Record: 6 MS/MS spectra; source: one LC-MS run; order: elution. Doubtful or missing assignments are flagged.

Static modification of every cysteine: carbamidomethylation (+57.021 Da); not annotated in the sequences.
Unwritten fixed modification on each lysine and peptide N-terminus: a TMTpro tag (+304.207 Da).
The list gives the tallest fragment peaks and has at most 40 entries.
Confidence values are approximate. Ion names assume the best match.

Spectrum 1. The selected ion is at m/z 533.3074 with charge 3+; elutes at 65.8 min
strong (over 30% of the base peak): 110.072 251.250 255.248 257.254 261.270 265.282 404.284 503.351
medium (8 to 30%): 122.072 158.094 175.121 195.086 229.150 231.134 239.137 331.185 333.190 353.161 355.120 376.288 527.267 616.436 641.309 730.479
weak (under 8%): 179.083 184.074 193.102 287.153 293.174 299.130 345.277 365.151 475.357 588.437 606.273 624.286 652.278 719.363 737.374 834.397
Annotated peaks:
m/z 175.12: y1
m/z 333.19: y3
m/z 527.27: y5
m/z 641.31: y6
m/z 404.28: b1
m/z 503.35: b2
m/z 616.44: b3
m/z 730.48: b4
m/z 158.09: y1-NH3
m/z 624.29: y6-NH3
m/z 737.37: y7-NH3
m/z 376.29: a1
m/z 475.36: a2
m/z 588.44: a3
m/z 195.09: int GH
m/z 110.07: Imm-H
Peptide call: VVINNLNGHTGR
Match confidence: 99%
Competing matches: none close
Matched intensity: 44%

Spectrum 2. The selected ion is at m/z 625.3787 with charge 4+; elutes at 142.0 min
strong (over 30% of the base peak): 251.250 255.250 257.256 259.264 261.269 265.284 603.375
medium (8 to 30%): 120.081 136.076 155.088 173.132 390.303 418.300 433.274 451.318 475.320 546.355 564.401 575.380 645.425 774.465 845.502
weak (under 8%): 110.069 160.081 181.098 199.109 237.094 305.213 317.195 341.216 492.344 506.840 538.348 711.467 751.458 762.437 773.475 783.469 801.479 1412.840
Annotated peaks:
m/z 451.32: y1
m/z 506.84: y3++
m/z 1412.84: y7
m/z 433.27: b1
m/z 546.36: b2
m/z 645.43: b3
m/z 774.47: b4
m/z 845.50: b5
m/z 305.21: tag ion
Peptide call: QLVEALQASLEKEK
Match confidence: 90%
Competing matches: none close
Matched intensity: 12%

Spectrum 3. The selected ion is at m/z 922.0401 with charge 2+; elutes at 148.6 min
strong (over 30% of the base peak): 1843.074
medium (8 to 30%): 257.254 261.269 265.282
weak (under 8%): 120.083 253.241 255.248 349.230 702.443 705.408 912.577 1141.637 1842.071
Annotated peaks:
m/z 705.41: y6
m/z 1141.64: y10
m/z 702.44: b4
m/z 912.58: b6
m/z 1843.07: parent
m/z 120.08: Imm-F
Peptide call: GVQIPLPEGINFVR
Match confidence: 60%
Competing matches: none close

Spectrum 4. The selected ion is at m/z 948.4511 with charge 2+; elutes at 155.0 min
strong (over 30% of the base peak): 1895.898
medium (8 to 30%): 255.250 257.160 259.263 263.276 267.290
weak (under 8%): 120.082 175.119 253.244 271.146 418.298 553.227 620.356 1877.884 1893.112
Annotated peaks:
m/z 175.12: y1
m/z 553.23: y4
m/z 418.30: b1
m/z 620.36: b3
m/z 1895.90: parent
m/z 120.08: Imm-F
Peptide call: ISDFLNSFDMSCR
Match confidence: 90%
Competing matches: none close
Matched intensity: 61%

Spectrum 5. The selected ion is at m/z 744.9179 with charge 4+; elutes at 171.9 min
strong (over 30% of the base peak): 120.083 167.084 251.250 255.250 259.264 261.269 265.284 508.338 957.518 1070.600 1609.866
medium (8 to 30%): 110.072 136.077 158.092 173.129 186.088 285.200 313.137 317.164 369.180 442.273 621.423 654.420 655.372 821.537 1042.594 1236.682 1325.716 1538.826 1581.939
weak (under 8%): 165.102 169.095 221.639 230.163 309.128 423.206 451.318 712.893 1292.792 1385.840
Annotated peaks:
m/z 451.32: y1
m/z 508.34: y2
m/z 621.42: y3
m/z 821.54: y5
m/z 442.27: b1
m/z 221.64: b1++
m/z 654.42: b3
m/z 957.52: b6
m/z 1070.60: b7
m/z 1325.72: b10
m/z 712.89: b11++
m/z 1538.83: b12
m/z 1609.87: b13
m/z 1236.68: b9-H2O
m/z 1042.59: a7
m/z 110.07: Imm-H
m/z 120.08: Imm-F
Peptide call: HLVMGDIPSAVNAFQEAASLLGK
Match confidence: 99%
Competing matches: none close
Matched intensity: 37%

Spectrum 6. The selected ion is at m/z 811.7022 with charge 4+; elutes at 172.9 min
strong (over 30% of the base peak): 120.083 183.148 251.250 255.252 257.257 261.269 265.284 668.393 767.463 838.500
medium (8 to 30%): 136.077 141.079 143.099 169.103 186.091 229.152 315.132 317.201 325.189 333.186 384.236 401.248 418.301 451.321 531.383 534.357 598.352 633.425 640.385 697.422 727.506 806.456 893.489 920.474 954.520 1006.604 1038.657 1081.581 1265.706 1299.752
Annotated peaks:
m/z 451.32: y1
m/z 598.35: y2
m/z 697.42: y3
m/z 954.52: y5
m/z 418.30: b1
m/z 668.39: b3
m/z 767.46: b4
m/z 838.50: b5
m/z 1081.58: b8
m/z 1265.71: b10
m/z 534.36: y2-CH4SO
m/z 633.43: y3-CH4SO
m/z 315.13: int AAGD
m/z 325.19: int PIN
m/z 120.08: Imm-F
m/z 136.08: Imm-Y
Peptide call: LSYVAAGDLAPINAFIGGLAAQEVM[Oxidation]K
Match confidence: 90%
Competing matches: none close
Matched intensity: 33%

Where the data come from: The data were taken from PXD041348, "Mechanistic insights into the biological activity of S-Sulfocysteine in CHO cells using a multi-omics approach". The sample was sourced from Cricetulus griseus. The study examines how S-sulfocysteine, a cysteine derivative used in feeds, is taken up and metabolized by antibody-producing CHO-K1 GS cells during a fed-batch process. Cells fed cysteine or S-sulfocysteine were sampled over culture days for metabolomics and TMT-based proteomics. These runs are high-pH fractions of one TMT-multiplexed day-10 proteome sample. The sample: run type: fraction series; strain: CHO-K1 GS; material: cells; extract: tryptic peptides, high pH reversed-phase fraction; fraction: fraction 4. Peptides were generated by digestion with trypsin. What were the spectra measured on? timsTOF Pro.